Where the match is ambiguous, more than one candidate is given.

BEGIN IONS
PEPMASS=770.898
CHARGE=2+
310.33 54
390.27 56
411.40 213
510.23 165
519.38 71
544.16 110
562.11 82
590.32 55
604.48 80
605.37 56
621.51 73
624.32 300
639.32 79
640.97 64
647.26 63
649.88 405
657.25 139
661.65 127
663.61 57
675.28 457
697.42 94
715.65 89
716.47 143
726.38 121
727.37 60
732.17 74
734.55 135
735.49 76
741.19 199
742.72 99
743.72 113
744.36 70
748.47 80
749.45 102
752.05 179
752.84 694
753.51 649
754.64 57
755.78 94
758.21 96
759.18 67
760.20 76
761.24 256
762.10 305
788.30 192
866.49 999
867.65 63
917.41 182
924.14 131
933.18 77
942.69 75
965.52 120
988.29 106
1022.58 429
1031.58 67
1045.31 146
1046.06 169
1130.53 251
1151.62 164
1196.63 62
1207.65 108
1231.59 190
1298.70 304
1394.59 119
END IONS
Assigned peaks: 310.33 y2, 390.27 b3, 411.40 y3, 510.23 y4, 519.38 b4, 624.32 y5, 640.97 y11-H2O^2, 647.26 a6, 649.88 y11^2, 657.25 b6-H2O, 675.28 b6, 753.51 y6, 754.64 y6 M+1, 762.10 parent-H2O^2, 788.30 b7, 866.49 y7, 867.65 y7 M+1, 917.41 b8, 965.52 y8, 1022.58 y9, 1031.58 b9, 1130.53 b10, 1151.62 y10, 1231.59 b11, 1298.70 y11, 1394.59 b12
Possible peptides:
* IEFEGVIENVTYK (99%)
Observed mass: 1539.781 Da

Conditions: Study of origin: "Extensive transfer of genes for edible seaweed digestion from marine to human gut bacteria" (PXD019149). This sample is of Bacteroides thetaiotaomicron origin. Bacteroides thetaiotaomicron strain 3731 was grown on seaweed-derived carrageenan or galactose as the sole carbon source, in triplicate. Soluble, secreted and membrane proteomes were enriched and analysed by LC-MS/MS to find proteins used in seaweed polysaccharide degradation. Experimental condition: strain: 3731. Digest: trypsin. The peptides were measured on LTQ Orbitrap Classic. MS2 resolution: low (0.5 m/z tolerance).